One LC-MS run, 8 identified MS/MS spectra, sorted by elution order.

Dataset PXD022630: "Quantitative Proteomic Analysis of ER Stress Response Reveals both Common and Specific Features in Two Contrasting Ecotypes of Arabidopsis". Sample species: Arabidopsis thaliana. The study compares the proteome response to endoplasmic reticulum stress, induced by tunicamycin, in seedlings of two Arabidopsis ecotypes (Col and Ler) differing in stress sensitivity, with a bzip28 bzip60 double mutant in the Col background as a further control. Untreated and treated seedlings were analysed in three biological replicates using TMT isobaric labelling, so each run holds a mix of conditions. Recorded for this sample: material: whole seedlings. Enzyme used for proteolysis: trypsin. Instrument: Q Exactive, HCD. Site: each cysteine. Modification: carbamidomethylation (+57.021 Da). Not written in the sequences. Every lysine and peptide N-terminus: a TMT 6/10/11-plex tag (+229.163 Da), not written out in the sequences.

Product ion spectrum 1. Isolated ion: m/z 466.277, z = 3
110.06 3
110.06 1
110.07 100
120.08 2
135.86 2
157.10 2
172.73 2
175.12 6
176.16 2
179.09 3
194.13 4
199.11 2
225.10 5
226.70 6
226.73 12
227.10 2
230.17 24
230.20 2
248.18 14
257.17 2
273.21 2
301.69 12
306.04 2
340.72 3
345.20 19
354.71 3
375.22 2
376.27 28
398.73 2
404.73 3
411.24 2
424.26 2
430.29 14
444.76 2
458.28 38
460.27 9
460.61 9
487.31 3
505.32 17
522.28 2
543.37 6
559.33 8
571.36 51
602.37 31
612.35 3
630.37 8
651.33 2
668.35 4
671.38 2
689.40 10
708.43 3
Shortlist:
#1 DIIHSPEK: very high, 99%
Peak identities:
110.06 3 ?
110.06 1 ?
110.07 100 imm H
120.08 2 ?
135.86 2 ?
157.10 2 ?
172.73 2 ?
175.12 6 ?
176.16 2 ?
179.09 3 ?
194.13 4 ?
199.11 2 internal PE-CO
225.10 5 internal HS
226.70 6 ?
226.73 12 ?
227.10 2 internal PE
230.17 24 tag ion
230.20 2 ?
248.18 14 ?
257.17 2 ?
273.21 2 ?
301.69 12 y3²⁺
306.04 2 ?
340.72 3 ?
345.20 19 b1
354.71 3 b4²⁺
375.22 2 ?
376.27 28 y1
398.73 2 ?
404.73 3 y5-H2O²⁺
411.24 2 ?
424.26 2 ?
430.29 14 a2
444.76 2 ?
458.28 38 b2
460.27 9 precursor-H2O³⁺
460.61 9 precursor-H2O³⁺ iso1
487.31 3 y2-H2O
505.32 17 y2
522.28 2 ?
543.37 6 a3
559.33 8 ?
571.36 51 b3
602.37 31 y3
612.35 3 ?
630.37 8 ?
651.33 2 ?
668.35 4 ?
671.38 2 y4-H2O
689.40 10 y4
708.43 3 b4

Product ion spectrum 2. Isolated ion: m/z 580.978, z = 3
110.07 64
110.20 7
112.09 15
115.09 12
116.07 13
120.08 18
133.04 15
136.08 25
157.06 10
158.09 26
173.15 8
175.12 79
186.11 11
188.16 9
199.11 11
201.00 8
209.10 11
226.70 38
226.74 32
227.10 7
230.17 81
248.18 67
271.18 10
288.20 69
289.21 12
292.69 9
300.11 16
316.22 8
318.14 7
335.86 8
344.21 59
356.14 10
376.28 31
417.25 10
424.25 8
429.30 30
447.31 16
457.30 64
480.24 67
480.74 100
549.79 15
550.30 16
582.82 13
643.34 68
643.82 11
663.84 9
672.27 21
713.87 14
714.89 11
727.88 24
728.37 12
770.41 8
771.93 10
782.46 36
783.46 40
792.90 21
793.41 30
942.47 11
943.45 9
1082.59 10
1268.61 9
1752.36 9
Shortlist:
#1 NIPLDCRPEELR: very high, 99%
Peak identities:
110.07 64 ?
110.20 7 ?
112.09 15 imm R-NH3
115.09 12 ?
116.07 13 ?
120.08 18 ?
133.04 15 imm C(cam)
136.08 25 ?
157.06 10 ?
158.09 26 y1-NH3
173.15 8 ?
175.12 79 y1
186.11 11 ?
188.16 9 ?
199.11 11 ?
201.00 8 ?
209.10 11 ?
226.70 38 ?
226.74 32 ?
227.10 7 ?
230.17 81 tag ion
248.18 67 ?
271.18 10 y2-NH3
288.20 69 y2
289.21 12 ?
292.69 9 ?
300.11 16 ?
316.22 8 a1
318.14 7 ?
335.86 8 ?
344.21 59 b1
356.14 10 internal PEE
376.28 31 ?
417.25 10 y3
424.25 8 ?
429.30 30 a2
447.31 16 ?
457.30 64 b2
480.24 67 y7²⁺
480.74 100 ?
549.79 15 b7²⁺
550.30 16 b7²⁺ iso1
582.82 13 ?
643.34 68 y5
643.82 11 ?
663.84 9 ?
672.27 21 ?
713.87 14 ?
714.89 11 ?
727.88 24 ?
728.37 12 ?
770.41 8 ?
771.93 10 ?
782.46 36 b5
783.46 40 ?
792.90 21 ?
793.41 30 ?
942.47 11 b6
943.45 9 ?
1082.59 10 ?
1268.61 9 ?
1752.36 9 ?

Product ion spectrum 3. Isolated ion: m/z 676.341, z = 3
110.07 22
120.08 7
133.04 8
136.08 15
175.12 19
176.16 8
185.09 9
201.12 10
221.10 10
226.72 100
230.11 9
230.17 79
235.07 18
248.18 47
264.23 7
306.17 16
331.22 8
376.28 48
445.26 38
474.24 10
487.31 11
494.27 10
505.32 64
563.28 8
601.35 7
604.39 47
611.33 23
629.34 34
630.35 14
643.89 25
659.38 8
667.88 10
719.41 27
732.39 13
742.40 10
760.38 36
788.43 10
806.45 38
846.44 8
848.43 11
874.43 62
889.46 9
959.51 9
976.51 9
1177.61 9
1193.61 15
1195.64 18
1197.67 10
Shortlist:
#1 TNPSMNLSM(ox)SDVEK: very high, 99%
Peak identities:
110.07 22 ?
120.08 7 ?
133.04 8 ?
136.08 15 ?
175.12 19 ?
176.16 8 ?
185.09 9 internal PS
201.12 10 internal LS
221.10 10 ?
226.72 100 ?
230.11 9 ?
230.17 79 tag ion
235.07 18 internal SM(ox)
248.18 47 ?
264.23 7 ?
306.17 16 ?
331.22 8 b1
376.28 48 y1
445.26 38 b2
474.24 10 ?
487.31 11 y2-H2O
494.27 10 ?
505.32 64 y2
563.28 8 ?
601.35 7 a4
604.39 47 y3
611.33 23 b4-H2O
629.34 34 b4
630.35 14 b4 iso1
643.89 25 ?
659.38 8 ?
667.88 10 ?
719.41 27 y4
732.39 13 a5
742.40 10 ?
760.38 36 b5
788.43 10 y5-H2O
806.45 38 y5
846.44 8 a6
848.43 11 ?
874.43 62 b6
889.46 9 ?
959.51 9 ?
976.51 9 y7-CH4SO
1177.61 9 ?
1193.61 15 ?
1195.64 18 ?
1197.67 10 ?

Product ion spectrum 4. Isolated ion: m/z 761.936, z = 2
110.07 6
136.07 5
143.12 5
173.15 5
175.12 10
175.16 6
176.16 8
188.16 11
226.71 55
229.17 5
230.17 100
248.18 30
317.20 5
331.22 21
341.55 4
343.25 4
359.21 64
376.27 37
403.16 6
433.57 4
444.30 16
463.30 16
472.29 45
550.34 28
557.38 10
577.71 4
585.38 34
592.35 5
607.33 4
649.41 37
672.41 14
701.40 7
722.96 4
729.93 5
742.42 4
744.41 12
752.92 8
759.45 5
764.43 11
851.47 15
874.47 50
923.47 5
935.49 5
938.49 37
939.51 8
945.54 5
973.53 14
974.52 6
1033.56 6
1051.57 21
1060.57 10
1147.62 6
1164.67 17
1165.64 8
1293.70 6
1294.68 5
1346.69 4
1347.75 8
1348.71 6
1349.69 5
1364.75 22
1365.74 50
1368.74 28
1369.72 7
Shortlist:
#1 ELLSSDVSSK: very high, 99%
Peak identities:
110.07 6 ?
136.07 5 ?
143.12 5 ?
173.15 5 ?
175.12 10 ?
175.16 6 ?
176.16 8 ?
188.16 11 ?
226.71 55 ?
229.17 5 ?
230.17 100 tag ion
248.18 30 ?
317.20 5 ?
331.22 21 a1
341.55 4 ?
343.25 4 ?
359.21 64 b1
376.27 37 y1
403.16 6 ?
433.57 4 ?
444.30 16 a2
463.30 16 y2
472.29 45 b2
550.34 28 y3
557.38 10 a3
577.71 4 ?
585.38 34 b3
592.35 5 ?
607.33 4 ?
649.41 37 y4
672.41 14 b4
701.40 7 ?
722.96 4 ?
729.93 5 ?
742.42 4 ?
744.41 12 ?
752.92 8 precursor-H2O²⁺
759.45 5 b5
764.43 11 y5
851.47 15 y6
874.47 50 b6
923.47 5 ?
935.49 5 ?
938.49 37 y7
939.51 8 y7 iso1
945.54 5 a7
973.53 14 b7
974.52 6 b7 iso1
1033.56 6 y8-H2O
1051.57 21 y8
1060.57 10 b8
1147.62 6 b9
1164.67 17 y9
1165.64 8 ?
1293.70 6 ?
1294.68 5 ?
1346.69 4 ?
1347.75 8 ?
1348.71 6 ?
1349.69 5 ?
1364.75 22 ?
1365.74 50 ?
1368.74 28 ?
1369.72 7 ?

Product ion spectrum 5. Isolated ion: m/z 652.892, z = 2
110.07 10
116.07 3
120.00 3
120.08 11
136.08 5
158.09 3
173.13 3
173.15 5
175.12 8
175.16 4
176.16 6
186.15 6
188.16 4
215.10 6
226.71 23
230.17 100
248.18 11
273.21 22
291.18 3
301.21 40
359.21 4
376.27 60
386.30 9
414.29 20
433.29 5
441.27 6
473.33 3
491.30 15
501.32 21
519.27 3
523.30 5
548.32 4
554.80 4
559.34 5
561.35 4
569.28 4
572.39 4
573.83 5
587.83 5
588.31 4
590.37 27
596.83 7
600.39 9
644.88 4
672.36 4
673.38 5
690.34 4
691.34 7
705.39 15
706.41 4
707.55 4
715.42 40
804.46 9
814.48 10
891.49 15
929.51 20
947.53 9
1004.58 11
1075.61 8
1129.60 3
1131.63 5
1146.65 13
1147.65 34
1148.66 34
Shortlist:
#1 ALSVDVDK: very high, 99%
Peak identities:
110.07 10 ?
116.07 3 ?
120.00 3 ?
120.08 11 ?
136.08 5 ?
158.09 3 ?
173.13 3 ?
173.15 5 ?
175.12 8 ?
175.16 4 ?
176.16 6 ?
186.15 6 ?
188.16 4 ?
215.10 6 internal VD
226.71 23 ?
230.17 100 tag ion
248.18 11 ?
273.21 22 a1
291.18 3 ?
301.21 40 b1
359.21 4 ?
376.27 60 y1
386.30 9 a2
414.29 20 b2
433.29 5 ?
441.27 6 ?
473.33 3 a3
491.30 15 y2
501.32 21 b3
519.27 3 ?
523.30 5 ?
548.32 4 ?
554.80 4 ?
559.34 5 ?
561.35 4 ?
569.28 4 ?
572.39 4 a4
573.83 5 ?
587.83 5 ?
588.31 4 ?
590.37 27 y3
596.83 7 ?
600.39 9 b4
644.88 4 ?
672.36 4 ?
673.38 5 ?
690.34 4 ?
691.34 7 ?
705.39 15 y4
706.41 4 y4 iso1
707.55 4 ?
715.42 40 b5
804.46 9 y5
814.48 10 b6
891.49 15 y6
929.51 20 b7
947.53 9 ?
1004.58 11 y7
1075.61 8 ?
1129.60 3 ?
1131.63 5 ?
1146.65 13 ?
1147.65 34 ?
1148.66 34 ?

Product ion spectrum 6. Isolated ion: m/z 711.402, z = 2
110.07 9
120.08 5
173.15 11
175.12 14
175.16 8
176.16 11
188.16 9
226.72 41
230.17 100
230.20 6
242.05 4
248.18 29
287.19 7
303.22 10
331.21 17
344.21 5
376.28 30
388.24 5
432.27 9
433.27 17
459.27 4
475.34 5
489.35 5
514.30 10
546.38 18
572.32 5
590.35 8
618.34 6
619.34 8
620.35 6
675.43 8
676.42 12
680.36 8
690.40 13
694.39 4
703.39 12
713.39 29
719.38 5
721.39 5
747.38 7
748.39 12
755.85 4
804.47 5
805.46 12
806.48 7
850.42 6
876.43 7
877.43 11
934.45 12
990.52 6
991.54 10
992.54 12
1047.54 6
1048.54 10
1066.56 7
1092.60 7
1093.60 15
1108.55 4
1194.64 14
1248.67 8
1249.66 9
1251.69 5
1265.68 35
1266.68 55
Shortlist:
#1 TTWEEGLK: very high, 99%
Peak identities:
110.07 9 ?
120.08 5 ?
173.15 11 ?
175.12 14 ?
175.16 8 ?
176.16 11 ?
188.16 9 ?
226.72 41 ?
230.17 100 tag ion
230.20 6 ?
242.05 4 ?
248.18 29 ?
287.19 7 ?
303.22 10 a1
331.21 17 b1
344.21 5 ?
376.28 30 y1
388.24 5 ?
432.27 9 b2
433.27 17 ?
459.27 4 ?
475.34 5 ?
489.35 5 y2
514.30 10 ?
546.38 18 y3
572.32 5 ?
590.35 8 a3
618.34 6 b3
619.34 8 ?
620.35 6 ?
675.43 8 y4
676.42 12 ?
680.36 8 ?
690.40 13 ?
694.39 4 ?
703.39 12 ?
713.39 29 ?
719.38 5 ?
721.39 5 ?
747.38 7 b4
748.39 12 ?
755.85 4 ?
804.47 5 y5
805.46 12 ?
806.48 7 ?
850.42 6 ?
876.43 7 b5
877.43 11 ?
934.45 12 ?
990.52 6 y6
991.54 10 ?
992.54 12 ?
1047.54 6 ?
1048.54 10 ?
1066.56 7 ?
1092.60 7 ?
1093.60 15 ?
1108.55 4 ?
1194.64 14 ?
1248.67 8 ?
1249.66 9 ?
1251.69 5 ?
1265.68 35 ?
1266.68 55 ?

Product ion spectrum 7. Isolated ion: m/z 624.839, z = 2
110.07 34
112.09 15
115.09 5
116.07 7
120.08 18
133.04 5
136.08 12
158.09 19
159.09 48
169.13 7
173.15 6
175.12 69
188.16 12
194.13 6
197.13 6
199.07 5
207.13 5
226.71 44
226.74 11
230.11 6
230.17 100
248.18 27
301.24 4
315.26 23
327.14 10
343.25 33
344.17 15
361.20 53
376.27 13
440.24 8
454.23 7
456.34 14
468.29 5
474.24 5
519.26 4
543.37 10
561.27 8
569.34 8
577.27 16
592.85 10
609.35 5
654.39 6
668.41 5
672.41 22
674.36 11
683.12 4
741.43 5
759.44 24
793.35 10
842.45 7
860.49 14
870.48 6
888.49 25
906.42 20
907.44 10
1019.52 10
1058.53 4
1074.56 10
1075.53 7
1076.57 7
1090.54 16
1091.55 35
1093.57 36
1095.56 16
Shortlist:
#1 ILSESEWR: very high, 99%
Peak identities:
110.07 34 ?
112.09 15 imm R-NH3
115.09 5 ?
116.07 7 ?
120.08 18 ?
133.04 5 ?
136.08 12 ?
158.09 19 y1-NH3
159.09 48 imm W
169.13 7 ?
173.15 6 ?
175.12 69 y1
188.16 12 ?
194.13 6 ?
197.13 6 ?
199.07 5 ?
207.13 5 ?
226.71 44 ?
226.74 11 ?
230.11 6 ?
230.17 100 tag ion
248.18 27 ?
301.24 4 ?
315.26 23 a1
327.14 10 ?
343.25 33 b1
344.17 15 y2-NH3
361.20 53 y2
376.27 13 ?
440.24 8 ?
454.23 7 ?
456.34 14 b2
468.29 5 ?
474.24 5 ?
519.26 4 ?
543.37 10 b3
561.27 8 ?
569.34 8 ?
577.27 16 y4
592.85 10 ?
609.35 5 ?
654.39 6 b4-H2O
668.41 5 ?
672.41 22 b4
674.36 11 ?
683.12 4 ?
741.43 5 b5-H2O
759.44 24 b5
793.35 10 y6
842.45 7 ?
860.49 14 a6
870.48 6 b6-H2O
888.49 25 b6
906.42 20 y7
907.44 10 ?
1019.52 10 ?
1058.53 4 ?
1074.56 10 b7
1075.53 7 ?
1076.57 7 ?
1090.54 16 ?
1091.55 35 ?
1093.57 36 ?
1095.56 16 ?

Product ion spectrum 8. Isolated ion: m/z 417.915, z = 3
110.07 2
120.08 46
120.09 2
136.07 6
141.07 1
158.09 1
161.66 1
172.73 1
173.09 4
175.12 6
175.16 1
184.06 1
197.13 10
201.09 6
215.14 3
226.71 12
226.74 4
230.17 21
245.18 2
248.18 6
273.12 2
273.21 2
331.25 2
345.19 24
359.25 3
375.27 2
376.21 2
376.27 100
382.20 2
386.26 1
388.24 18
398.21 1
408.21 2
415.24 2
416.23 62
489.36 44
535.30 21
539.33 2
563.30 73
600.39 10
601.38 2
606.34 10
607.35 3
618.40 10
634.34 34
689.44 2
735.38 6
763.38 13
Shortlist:
#1 DAFAELK: very high, 99%
Peak identities:
110.07 2 ?
120.08 46 imm F
120.09 2 ?
136.07 6 ?
141.07 1 ?
158.09 1 ?
161.66 1 ?
172.73 1 ?
173.09 4 internal AE-CO
175.12 6 ?
175.16 1 ?
184.06 1 ?
197.13 10 ?
201.09 6 internal AE
215.14 3 ?
226.71 12 ?
226.74 4 ?
230.17 21 tag ion
245.18 2 y2²⁺
248.18 6 ?
273.12 2 ?
273.21 2 ?
331.25 2 ?
345.19 24 b1
359.25 3 y1-NH3
375.27 2 ?
376.21 2 ?
376.27 100 y1
382.20 2 ?
386.26 1 ?
388.24 18 a2
398.21 1 ?
408.21 2 ?
415.24 2 ?
416.23 62 b2
489.36 44 y2
535.30 21 a3
539.33 2 ?
563.30 73 b3
600.39 10 y3-H2O
601.38 2 y3-NH3
606.34 10 a4
607.35 3 a4 iso1
618.40 10 y3
634.34 34 b4
689.44 2 y4
735.38 6 a5
763.38 13 b5